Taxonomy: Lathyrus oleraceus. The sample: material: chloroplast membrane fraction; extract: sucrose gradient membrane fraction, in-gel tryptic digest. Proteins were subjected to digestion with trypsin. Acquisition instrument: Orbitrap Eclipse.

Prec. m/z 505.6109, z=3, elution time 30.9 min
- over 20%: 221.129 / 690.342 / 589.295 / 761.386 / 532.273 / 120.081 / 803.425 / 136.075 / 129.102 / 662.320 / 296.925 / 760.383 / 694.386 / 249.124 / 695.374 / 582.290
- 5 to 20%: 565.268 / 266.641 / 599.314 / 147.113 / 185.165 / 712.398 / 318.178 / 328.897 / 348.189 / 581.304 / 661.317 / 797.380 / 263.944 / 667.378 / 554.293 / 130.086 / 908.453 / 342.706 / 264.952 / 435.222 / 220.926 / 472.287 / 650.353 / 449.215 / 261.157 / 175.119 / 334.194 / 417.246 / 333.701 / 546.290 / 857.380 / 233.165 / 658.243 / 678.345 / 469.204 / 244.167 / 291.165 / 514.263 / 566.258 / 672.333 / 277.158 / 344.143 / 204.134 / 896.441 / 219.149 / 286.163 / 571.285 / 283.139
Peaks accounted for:
147.113: y1
204.134: y2
291.165: y3
348.189: y4
435.222: y5
532.273: y6
266.641: y6(2+)
589.295: y7
690.342: y8
803.425: y9
599.314: b5
712.398: b6
129.102: y1-H2O
130.086: y1-NH3
514.263: y6-H2O
571.285: y7-H2O
672.333: y8-H2O
120.081: b2-H2O(2+)
469.204: b4-NH3
581.304: b5-H2O
582.290: b5-NH3
694.386: b6-H2O
695.374: b6-NH3
Putative IDs: {"QKDNLLITGPSGSGK": "confident, 99%"}
Theoretical neutral mass: 1513.8100 Da
Mass error: +0.6 ppm
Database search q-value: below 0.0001
Likely also present: TFVDEVGNK (2+, m/z 504.75): b2 249.124, y2 261.157, y3 318.178, y4 417.246, y5 546.290, y6 661.317, y7 760.383